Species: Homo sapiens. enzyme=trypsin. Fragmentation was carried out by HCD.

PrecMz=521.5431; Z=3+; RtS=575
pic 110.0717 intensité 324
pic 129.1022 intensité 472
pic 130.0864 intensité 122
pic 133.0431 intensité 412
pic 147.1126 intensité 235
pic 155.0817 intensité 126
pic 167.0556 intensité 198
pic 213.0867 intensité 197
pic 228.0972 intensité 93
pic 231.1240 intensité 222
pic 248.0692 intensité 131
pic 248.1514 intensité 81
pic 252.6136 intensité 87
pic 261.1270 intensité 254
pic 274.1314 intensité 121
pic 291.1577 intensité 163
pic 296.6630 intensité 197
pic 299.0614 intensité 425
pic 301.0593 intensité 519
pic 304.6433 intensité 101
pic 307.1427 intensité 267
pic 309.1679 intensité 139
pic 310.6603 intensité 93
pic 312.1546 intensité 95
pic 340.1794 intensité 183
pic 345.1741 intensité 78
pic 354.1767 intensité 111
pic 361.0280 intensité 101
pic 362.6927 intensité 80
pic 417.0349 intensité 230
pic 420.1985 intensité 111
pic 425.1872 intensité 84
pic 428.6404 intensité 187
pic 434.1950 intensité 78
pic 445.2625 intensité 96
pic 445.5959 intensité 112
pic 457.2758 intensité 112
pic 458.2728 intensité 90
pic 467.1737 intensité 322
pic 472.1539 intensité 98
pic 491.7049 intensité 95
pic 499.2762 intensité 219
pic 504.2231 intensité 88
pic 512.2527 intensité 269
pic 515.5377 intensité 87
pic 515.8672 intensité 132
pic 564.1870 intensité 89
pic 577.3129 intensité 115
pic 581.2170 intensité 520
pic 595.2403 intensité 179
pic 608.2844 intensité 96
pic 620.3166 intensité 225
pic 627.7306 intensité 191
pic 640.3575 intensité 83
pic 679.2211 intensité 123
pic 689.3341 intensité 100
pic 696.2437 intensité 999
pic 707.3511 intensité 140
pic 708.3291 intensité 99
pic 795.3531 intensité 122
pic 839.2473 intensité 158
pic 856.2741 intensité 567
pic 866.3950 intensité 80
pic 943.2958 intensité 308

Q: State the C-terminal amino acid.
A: Lysine (K).

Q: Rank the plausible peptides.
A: [Carbamyl]-KHPDVSC[Carbamidomethyl]DNC[Carbamidomethyl]C[Carbamidomethyl]K (0.99)

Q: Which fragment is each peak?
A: 696.24 y5, 856.27 y6, 581.22 y4, 129.10 y1-H2O, 133.04 Imm-C(cam), 110.07 Imm-H, 467.17 y3, 307.14 y2, 261.13 b4 2+, 147.11 y1, 620.32 b5, 213.09 internal-PD, 627.73 y10 2+, 428.64 y6 2+, 291.16 b2-H2O, 839.25 y6-NH3, 707.35 b6, 309.17 b2, 515.87 parent-NH3 3+, 248.07 internal-SC[Carbamidomethyl], 679.22 y5-NH3, 130.09 y1-NH3, 354.18 b6 2+, 689.33 b6-H2O, 472.15 y7 2+, 491.70 b8 2+, 312.15 internal-PDV, 310.66 b5 2+, 564.19 y4-NH3, 504.22 b4-NH3, 515.54 parent-H2O 3+, 252.61 b4-NH3 2+, 425.19 b7-H2O 2+, 434.20 b7 2+, 345.17 b6-H2O 2+